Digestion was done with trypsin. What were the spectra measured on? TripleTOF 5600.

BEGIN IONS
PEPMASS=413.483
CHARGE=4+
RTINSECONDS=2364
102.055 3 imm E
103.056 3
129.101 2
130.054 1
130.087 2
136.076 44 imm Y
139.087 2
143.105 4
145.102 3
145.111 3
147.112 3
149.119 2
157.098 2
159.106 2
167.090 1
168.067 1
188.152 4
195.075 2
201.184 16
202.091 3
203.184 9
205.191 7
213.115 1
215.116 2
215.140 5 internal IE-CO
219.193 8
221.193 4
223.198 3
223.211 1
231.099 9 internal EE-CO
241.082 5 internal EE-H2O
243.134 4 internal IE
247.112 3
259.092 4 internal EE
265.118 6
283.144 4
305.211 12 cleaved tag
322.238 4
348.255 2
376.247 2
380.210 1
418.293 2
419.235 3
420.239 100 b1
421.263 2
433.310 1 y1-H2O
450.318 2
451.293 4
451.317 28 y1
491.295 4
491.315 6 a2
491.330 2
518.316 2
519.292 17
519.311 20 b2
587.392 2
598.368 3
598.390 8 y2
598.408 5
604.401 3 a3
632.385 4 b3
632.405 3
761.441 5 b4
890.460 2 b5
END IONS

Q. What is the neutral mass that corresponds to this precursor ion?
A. It is 1649.903 Da, since (m/z − 1.00728) × 4 gives that value.

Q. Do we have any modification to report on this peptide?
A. Yes, namely an iTRAQ 8-plex tag on the N-terminus and an iTRAQ 8-plex tag on K8.

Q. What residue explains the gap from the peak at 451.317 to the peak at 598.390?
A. With a residue mass of 147.068, phenylalanine (F) matches the gap of 147.073.

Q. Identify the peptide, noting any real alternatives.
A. (itraq8)-DVIEEYFK(itraq8)
Posterior probability: 99%

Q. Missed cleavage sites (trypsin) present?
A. Zero.

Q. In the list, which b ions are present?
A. b1, b2, b3, b4 and b5.

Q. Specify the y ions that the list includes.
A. y1 and y2.

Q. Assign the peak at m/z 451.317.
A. m/z 451.317 is assigned as y1, that is, the last residue (K), charge 1+.